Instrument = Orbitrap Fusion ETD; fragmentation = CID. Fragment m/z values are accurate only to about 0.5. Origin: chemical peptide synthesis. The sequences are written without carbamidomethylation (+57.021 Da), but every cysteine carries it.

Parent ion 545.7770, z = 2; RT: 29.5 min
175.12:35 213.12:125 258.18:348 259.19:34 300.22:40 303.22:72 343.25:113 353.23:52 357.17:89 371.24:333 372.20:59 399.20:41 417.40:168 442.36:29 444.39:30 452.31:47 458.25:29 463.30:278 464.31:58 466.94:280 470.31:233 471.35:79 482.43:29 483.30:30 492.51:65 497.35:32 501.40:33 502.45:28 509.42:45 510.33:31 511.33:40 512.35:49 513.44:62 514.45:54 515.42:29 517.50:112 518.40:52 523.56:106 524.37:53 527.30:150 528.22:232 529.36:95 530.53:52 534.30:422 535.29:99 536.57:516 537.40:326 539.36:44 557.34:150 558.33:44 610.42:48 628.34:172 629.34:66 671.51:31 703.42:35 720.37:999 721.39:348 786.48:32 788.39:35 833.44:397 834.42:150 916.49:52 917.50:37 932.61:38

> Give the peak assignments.
175.12: y1, 303.22: y2, 463.30: y3, 534.30: y4, 720.37: y5, 833.44: y6, 417.40: y6++, 932.61: y7, 466.94: y7++, 258.18: b3, 371.24: b4, 557.34: b5, 628.34: b6, 788.39: b7, 916.49: b8, 703.42: y5-NH3, 353.23: b4-H2O, 539.36: b5-H2O, 610.42: b6-H2O, 343.25: a4, 536.57: parent-H2O++, 372.20: b4 13C, 464.31: y3 13C, 535.29: y4 13C, 558.33: b5 13C, 629.34: b6 13C, 721.39: y5 13C, 834.42: y6 13C, 917.50: b8 13C

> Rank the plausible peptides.
SAVIWACQR
Probability correct: 99%
Next best: none in contention

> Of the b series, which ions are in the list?
b3, b4, b5, b6, b7 and b8.

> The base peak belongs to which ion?
m/z 720.37 corresponds to y5, i.e. the last 5 residues (WACQR), charge 1+.